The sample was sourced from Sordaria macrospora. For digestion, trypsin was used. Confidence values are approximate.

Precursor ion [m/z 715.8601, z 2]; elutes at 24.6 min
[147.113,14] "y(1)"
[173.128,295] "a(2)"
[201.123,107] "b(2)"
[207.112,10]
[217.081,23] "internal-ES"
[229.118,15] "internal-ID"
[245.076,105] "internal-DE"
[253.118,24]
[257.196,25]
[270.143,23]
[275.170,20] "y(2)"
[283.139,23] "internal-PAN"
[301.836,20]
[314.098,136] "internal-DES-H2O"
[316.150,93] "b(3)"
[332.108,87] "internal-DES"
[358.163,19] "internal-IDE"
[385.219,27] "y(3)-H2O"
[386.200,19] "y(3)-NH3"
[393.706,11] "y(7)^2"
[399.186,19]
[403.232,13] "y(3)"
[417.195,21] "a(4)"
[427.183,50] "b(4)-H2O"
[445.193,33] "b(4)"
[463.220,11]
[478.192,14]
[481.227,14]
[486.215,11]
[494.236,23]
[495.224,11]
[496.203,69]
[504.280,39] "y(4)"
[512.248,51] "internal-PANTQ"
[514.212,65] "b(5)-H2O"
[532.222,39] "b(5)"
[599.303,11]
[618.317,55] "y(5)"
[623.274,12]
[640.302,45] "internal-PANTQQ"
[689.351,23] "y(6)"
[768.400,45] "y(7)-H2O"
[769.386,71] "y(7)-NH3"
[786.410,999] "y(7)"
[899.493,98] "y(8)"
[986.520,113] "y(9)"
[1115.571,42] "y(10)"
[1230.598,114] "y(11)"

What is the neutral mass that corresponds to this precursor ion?
The expression (m/z − 1.00728) × 2 evaluates to 1429.706 Da.

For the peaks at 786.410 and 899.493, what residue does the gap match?
The gap comes to 113.083. The residue that fits is leucine or isoleucine (L/I), residue mass 113.084.

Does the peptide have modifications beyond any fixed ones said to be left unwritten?
No modification to report.

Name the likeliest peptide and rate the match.
- SIDESLPANTQQK, probability 0.99